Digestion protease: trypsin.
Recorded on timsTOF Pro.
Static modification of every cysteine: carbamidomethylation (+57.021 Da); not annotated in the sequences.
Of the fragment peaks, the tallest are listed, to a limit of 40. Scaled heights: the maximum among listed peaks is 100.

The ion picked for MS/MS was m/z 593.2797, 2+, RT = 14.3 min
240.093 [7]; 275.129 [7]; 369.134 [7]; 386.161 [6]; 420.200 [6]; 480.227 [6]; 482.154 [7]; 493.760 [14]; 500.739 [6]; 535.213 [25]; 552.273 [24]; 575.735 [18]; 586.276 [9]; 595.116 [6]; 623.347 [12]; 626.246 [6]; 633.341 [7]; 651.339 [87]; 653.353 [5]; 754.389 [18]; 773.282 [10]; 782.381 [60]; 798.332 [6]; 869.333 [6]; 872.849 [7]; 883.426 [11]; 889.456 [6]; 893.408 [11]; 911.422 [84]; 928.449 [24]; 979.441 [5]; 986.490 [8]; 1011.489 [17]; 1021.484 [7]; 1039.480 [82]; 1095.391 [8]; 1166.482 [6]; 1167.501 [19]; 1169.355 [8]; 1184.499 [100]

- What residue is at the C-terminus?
  Glutamine, written Q.

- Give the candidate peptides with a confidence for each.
  1. TAIHEVMEQQ (0.99)

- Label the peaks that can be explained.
  b6 at 651.339 | b8 at 911.422 | b9 at 1039.480 | b7 at 782.381 | y4 at 535.213 | b5 at 552.273 | a7 at 754.389 | a9 at 1011.489 | a6 at 623.347 | a8 at 883.426 | b8-H2O at 893.408 | y3-H2O at 386.161

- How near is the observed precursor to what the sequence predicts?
  Compared with the calculated m/z (593.2821), the error amounts to -4.0 ppm.

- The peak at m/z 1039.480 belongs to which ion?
  m/z 1039.480, ion b9, the first 9 residues (TAIHEVMEQ), charge 1+.

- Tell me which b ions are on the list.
  b5, b6, b7, b8 and b9.